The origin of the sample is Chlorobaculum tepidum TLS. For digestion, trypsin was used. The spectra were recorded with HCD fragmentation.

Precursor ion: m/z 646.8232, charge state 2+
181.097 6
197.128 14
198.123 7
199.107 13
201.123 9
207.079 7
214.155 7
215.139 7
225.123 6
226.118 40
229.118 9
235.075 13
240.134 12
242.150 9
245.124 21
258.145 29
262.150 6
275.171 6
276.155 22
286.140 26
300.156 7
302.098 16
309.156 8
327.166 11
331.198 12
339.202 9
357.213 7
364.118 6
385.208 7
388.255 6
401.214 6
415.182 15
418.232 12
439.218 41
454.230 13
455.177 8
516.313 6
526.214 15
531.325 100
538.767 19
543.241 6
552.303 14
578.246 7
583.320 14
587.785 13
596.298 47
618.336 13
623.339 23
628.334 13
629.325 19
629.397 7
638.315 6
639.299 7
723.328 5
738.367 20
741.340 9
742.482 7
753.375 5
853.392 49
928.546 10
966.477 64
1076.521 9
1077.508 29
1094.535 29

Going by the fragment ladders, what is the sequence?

The neutral mass of the precursor (m/z 646.8232, 2+) is 1291.632 Da.

The y series goes from the C-terminus, and its starting value is water plus a proton (19.018):
y2 276.155: +257.137 = perhaps E + K, or R + T (order unknown)
y3 439.218: +163.063 = Y
y4 552.303: +113.085 = L/I
y5 623.339: +71.036 = A
y6 738.367: +115.028 = D
y7 853.392: +115.025 = D
y8 966.477: +113.085 = L/I
y9 1094.535: +128.058 = Q
Interval from the last y ion to the full peptide (MH+): 198.10 = perhaps P + T (order unknown)

b series from the N-terminal end, starting value H+ (1.007):
b2 199.107: +198.100 = perhaps P + T (order unknown)
b3 327.166: +128.059 = Q
b ion 741.340: +414.174 = a gap, not read here

What the steps support is [198.100 Da]QLDDALY[257.137 Da]; they leave the rest open. Each L may be isoleucine.

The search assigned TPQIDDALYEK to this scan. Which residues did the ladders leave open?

- TP: calculated 198.100, observed 198.100
- EK: calculated 257.138, observed 257.137
Total: 1291.630 Da calculated, 1291.632 Da from the precursor.

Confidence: 99%
Peak identities:
b2-18 181.097
int PQ-28 198.123
b2 199.107
int ID-28 201.123
int QI-28 214.155
int PQ 226.118
int ID 229.118
int QI 242.150
y2-18 258.145
y2 276.155
int DAL 300.156
int DDA 302.098
b3-18 309.156
b3 327.166
int PQI 339.202
int IDDA 415.182
y3 439.218
int PQID 454.230
y9-18^2+ 538.767
y4 552.303
y10-17^2+ 587.785
y10^2+ 596.298
y5 623.339
precursor-17^2+ 638.315
b7-18 723.328
y6 738.367
b7 741.340
y7 853.392
y8 966.477
y9-18 1076.521
y9-17 1077.508
y9 1094.535